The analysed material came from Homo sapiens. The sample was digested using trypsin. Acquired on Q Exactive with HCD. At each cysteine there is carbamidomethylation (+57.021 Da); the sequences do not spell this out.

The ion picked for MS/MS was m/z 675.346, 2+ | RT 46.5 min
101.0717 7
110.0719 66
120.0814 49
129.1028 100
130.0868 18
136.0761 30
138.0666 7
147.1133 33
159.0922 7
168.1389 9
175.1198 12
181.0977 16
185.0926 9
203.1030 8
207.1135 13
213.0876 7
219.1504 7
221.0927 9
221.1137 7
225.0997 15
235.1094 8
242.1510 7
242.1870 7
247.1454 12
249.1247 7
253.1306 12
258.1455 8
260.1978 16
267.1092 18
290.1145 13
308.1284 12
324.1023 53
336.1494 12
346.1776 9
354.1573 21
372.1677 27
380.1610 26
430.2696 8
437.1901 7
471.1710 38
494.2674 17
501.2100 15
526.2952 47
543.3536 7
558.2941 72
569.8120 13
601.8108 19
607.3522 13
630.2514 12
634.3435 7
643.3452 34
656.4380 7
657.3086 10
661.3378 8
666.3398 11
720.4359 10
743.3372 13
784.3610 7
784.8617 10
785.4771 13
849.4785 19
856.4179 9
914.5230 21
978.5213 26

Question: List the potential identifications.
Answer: FSHEEILSM[Oxidation]LK (99%)

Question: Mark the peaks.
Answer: 129.1028 y1-H2O, 558.2941 y9 2+, 110.0719 H immonium, 120.0814 F immonium, 526.2952 y9-CH4SO 2+, 643.3452 parent-CH4SO 2+, 147.1133 y1, 372.1677 b3, 978.5213 y8, 914.5230 y8-CH4SO, 354.1573 b3-H2O, 601.8108 y10 2+, 849.4785 y7, 130.0868 y1-NH3, 267.1092 internal HE, 494.2674 y4, 260.1978 y2, 225.0997 internal SH, 501.2100 b4, 207.1135 a2, 785.4771 y7-CH4SO, 607.3522 y5, 743.3372 b6, 569.8120 y10-CH4SO 2+, 630.2514 b5, 666.3398 parent-H2O 2+, 720.4359 y6, 856.4179 b7, 235.1094 b2, 430.2696 y4-CH4SO, 242.1870 y2-H2O, 656.4380 y6-CH4SO, 543.3536 y5-CH4SO

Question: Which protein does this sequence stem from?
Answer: Myosin-10 (MYH10, P35580), residues 338 to 348.